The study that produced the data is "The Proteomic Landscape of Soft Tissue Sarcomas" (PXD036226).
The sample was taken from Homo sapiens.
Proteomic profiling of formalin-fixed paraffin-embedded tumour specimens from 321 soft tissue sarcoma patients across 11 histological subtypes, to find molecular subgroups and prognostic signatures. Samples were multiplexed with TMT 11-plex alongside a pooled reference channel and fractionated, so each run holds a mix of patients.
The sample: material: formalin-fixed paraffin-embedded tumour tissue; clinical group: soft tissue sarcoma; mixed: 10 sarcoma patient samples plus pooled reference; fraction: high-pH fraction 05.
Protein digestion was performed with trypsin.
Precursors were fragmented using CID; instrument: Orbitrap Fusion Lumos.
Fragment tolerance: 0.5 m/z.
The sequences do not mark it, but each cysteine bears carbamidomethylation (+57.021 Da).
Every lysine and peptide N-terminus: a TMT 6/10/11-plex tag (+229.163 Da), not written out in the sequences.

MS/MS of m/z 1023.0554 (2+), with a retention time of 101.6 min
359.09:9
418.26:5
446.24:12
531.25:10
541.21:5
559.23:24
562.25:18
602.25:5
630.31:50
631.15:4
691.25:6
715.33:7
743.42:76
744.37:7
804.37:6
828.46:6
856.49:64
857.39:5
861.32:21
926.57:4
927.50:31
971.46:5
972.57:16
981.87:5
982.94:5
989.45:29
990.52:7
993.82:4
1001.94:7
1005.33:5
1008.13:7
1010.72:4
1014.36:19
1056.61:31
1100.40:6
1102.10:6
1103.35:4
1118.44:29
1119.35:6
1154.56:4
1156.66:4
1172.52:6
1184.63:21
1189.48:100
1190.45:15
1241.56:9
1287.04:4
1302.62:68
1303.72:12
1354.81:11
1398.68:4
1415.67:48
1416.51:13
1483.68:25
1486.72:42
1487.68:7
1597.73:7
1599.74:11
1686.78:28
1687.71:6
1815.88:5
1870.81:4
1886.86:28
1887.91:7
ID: ESLALIAEQGLENSWR 99%
Mods: only the fixed ones
Elemental formula: C87[13C]4H146N23[15N]O29
Monoisotopic mass: 2044.0792 Da
Precursor error: +8.3 ppm
Share of listed intensity explained: 88%
Bond coverage: 14 of 15
From protein: Alanine--glyoxylate aminotransferase (AGXT, P21549)
Protein positions: 274-289
Measured neutral mass: 2044.096 Da
Order not shown by the fragments: S14-W15
Peak assignments: y4 at 562.25, y5 +E at 691.25, y6 +L at 804.37, y7 +G at 861.32, y8 +Q at 989.45, y9 +E at 1118.44, y10 +A at 1189.48, y11 +I at 1302.62, y12 +L at 1415.67, y13 +A at 1486.72, y14 +L at 1599.74, y15 +S at 1686.78, b1 +E at 359.09, b2 +S at 446.24, b3 +L at 559.23, b4 +A at 630.31, b5 +L at 743.42, b6 +I at 856.49, b7 +A at 927.50, b8 +E at 1056.61, b9 +Q at 1184.63, b10 +G at 1241.56, b11 +L at 1354.81, b12 +E at 1483.68, b13 +N at 1597.73, b15 +SW at 1870.81, y8-H2O at 971.46, y9-H2O at 1100.40, y10-NH3 at 1172.52, y12-NH3 at 1398.68, b3-H2O at 541.21, a2 at 418.26, a3 at 531.25, a4 at 602.25, a5 at 715.33, a6 at 828.46, a9 at 1156.66, b4 isotope at 631.15, b5 isotope at 744.37, b6 isotope at 857.39, y8 isotope at 990.52, y9 isotope at 1119.35, y10 isotope at 1190.45, y11 isotope at 1303.72, y12 isotope at 1416.51, y13 isotope at 1487.68, y15 isotope at 1687.71